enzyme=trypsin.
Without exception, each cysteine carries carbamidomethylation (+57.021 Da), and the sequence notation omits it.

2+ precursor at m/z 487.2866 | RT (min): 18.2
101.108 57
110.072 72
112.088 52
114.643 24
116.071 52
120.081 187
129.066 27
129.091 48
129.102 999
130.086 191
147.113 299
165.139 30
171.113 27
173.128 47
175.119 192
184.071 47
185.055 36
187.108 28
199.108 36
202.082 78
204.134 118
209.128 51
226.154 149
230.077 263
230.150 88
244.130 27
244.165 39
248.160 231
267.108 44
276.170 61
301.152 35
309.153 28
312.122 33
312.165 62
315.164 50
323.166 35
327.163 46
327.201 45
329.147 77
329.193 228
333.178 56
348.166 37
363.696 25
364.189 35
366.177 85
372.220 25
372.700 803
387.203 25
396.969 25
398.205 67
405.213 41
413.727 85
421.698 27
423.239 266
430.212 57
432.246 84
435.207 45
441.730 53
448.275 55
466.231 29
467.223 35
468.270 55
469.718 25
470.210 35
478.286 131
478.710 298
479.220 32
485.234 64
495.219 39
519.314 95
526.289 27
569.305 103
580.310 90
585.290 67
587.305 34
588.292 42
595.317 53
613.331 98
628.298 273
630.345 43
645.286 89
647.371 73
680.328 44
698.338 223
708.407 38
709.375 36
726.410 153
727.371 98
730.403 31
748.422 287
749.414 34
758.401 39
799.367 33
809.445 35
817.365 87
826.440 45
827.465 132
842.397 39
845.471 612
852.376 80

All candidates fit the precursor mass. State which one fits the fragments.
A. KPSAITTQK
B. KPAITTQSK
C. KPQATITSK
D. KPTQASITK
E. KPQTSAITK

The answer is KPTQASITK, option D. Matches (b and y ions) = 6 for A, 6 for B, 8 for C, 14 for D and 10 for E.

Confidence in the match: secure
Peaks accounted for:
- a_1, 101.108
- y_1-H2O, 129.102
- y_1-NH3, 130.086
- y_1, 147.113
- b_2-NH3, 209.128
- b_2, 226.154
- y_2-H2O, 230.150
- y_2, 248.160
- int. TQA, 301.152
- b_3, 327.201
- int. PTQA, 398.205
- y_8++, 423.239
- y_4, 448.275
- parent-H2O++, 478.286
- int. PTQAS, 485.234
- y_5, 519.314
- b_5, 526.289
- b_6-H2O, 595.317
- b_6, 613.331
- y_6-NH3, 630.345
- y_6, 647.371
- b_7-H2O, 708.407
- b_7, 726.410
- y_7-H2O, 730.403
- y_7, 748.422
- b_8-H2O, 809.445
- b_8, 827.465
- y_8, 845.471